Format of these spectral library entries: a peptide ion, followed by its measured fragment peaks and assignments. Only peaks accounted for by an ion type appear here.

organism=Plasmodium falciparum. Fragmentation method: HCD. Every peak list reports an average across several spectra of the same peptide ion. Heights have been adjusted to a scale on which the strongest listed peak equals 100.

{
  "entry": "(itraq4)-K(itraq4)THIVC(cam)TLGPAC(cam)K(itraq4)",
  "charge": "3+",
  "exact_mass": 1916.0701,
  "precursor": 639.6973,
  "mz_values": [110.07, 127.09, 145.11, 155.08, 291.22, 310.17, 328.21, 384.75, 417.31, 434.22, 434.29, 451.25, 514.30, 522.28, 555.82, 564.83, 612.36, 619.34, 621.37, 627.42, 637.40, 649.88, 655.41, 676.36, 740.50, 768.50, 789.44, 867.57, 890.49, 1050.52, 1149.59],
  "intensity_values": [5, 3, 9, 3, 26, 6, 39, 40, 3, 4, 40, 40, 15, 24, 48, 7, 6, 68, 3, 8, 4, 8, 39, 100, 6, 13, 19, 9, 11, 8, 4],
  "label": ["imm(H)", "int GP-CO", "intact tag", "int GP", "y1+", "y4++", "b3++", "b4++", "b1+", "y2-NH3+", "b5++", "y2+", "b6++", "y3+", "b7-H2O++", "b7++", "b8-H2O++", "y4+", "b8++", "a3+", "b3-H2O+", "b9++", "b3+", "y5+", "a4+", "b4+", "y6+", "b5+", "y7+", "y8+", "y9+"]
}
Match confidence: firm, 99%

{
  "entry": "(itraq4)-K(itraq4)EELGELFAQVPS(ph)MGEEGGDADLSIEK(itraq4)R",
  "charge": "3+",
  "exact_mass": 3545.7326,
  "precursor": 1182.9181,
  "mz_values": [145.11, 175.12, 187.07, 200.14, 228.13, 230.08, 445.28, 447.32, 487.77, 538.31, 544.32, 576.36, 617.85, 652.85, 653.37, 675.39, 717.39, 766.93, 776.48, 788.48, 810.40, 875.92, 889.56, 958.96, 974.54, 1075.62, 1087.63, 1150.26, 1234.69, 1305.73],
  "intensity_values": [11, 23, 11, 10, 11, 15, 30, 22, 93, 20, 100, 12, 49, 17, 37, 21, 41, 15, 14, 17, 10, 9, 25, 40, 37, 13, 27, 53, 10, 12],
  "label": ["intact tag", "y1+", "int GE", "int QV-CO", "int QV", "int GGD", "y6++", "y2+", "b6++", "y8++", "b7++", "y3+", "b8++", "y11++", "b9++", "b3+", "b10++", "b11++", "y5+", "b4+", "y14++", "y15++", "y6+", "y17-H3PO4++", "b6+", "y8+", "b7+", "prec-H3PO4+++", "b8+", "b9+"]
}
Match confidence: firm, 99%

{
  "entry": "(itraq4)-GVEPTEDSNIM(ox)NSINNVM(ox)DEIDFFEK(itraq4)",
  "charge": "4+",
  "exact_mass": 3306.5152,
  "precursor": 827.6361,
  "mz_values": [145.11, 173.13, 183.11, 184.07, 200.14, 201.12, 202.08, 202.13, 214.12, 215.14, 217.08, 228.13, 229.09, 229.12, 243.13, 245.08, 262.09, 263.07, 273.20, 291.22, 301.20, 328.16, 392.11, 402.25, 420.26, 430.24, 567.33, 610.34, 628.35, 714.40, 757.39, 829.43, 872.41, 942.52, 1073.49, 1186.57],
  "intensity_values": [18, 6, 8, 8, 8, 12, 10, 7, 5, 7, 6, 11, 14, 8, 7, 14, 10, 13, 7, 100, 17, 6, 9, 21, 33, 70, 27, 9, 7, 22, 11, 21, 11, 6, 13, 8],
  "label": ["intact tag", "int SI-CO", "int SI-H2O", "int SN-H2O", "int NI-CO", "int SI", "int SN", "b1+", "int NV", "int EI-CO", "int ED-CO", "int NI", "int NN", "int VE", "int EI", "int ED", "int M(ox)N", "int M(ox)D", "a2+", "y1+", "b2+", "int NNV", "int M(ox)DE", "a3+", "y2+", "b3+", "y3+", "b5-H2O+", "b5+", "y4+", "b6+", "y5+", "b7+", "y6+", "b9+", "b10+"]
}
Match confidence: firm, 99%